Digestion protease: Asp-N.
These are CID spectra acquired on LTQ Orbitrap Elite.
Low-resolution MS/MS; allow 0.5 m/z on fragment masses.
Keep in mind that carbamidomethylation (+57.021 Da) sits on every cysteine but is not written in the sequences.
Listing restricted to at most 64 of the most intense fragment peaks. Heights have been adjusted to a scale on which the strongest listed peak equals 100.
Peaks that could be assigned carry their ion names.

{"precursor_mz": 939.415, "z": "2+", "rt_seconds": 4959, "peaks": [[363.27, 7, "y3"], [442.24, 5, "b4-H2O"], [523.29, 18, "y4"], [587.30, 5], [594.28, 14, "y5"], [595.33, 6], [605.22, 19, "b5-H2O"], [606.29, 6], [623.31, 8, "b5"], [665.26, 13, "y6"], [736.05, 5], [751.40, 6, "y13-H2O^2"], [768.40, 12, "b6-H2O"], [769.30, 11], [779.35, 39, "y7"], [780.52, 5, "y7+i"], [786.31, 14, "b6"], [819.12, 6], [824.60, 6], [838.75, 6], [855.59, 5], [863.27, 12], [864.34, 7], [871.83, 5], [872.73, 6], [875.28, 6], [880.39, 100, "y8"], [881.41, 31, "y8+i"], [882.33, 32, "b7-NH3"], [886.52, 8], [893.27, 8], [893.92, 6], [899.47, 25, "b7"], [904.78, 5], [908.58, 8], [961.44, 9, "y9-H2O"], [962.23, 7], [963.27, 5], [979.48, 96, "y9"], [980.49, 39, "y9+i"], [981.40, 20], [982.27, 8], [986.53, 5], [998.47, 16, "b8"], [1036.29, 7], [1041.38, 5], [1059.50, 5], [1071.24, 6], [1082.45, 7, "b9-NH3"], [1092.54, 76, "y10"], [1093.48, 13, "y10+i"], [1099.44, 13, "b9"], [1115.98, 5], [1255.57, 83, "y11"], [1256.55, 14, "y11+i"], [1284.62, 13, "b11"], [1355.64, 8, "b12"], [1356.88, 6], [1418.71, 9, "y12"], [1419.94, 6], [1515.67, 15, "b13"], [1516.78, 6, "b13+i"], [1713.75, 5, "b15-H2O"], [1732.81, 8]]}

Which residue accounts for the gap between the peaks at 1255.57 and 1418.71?
Measured gap 163.14 versus residue mass 163.06: a match to tyrosine (Y).

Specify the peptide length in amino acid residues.
Peptide length = 16 residues.

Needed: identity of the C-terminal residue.
Residue: lysine (K).

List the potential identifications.
DENTYYIVTNAACSEK
Reliability: firm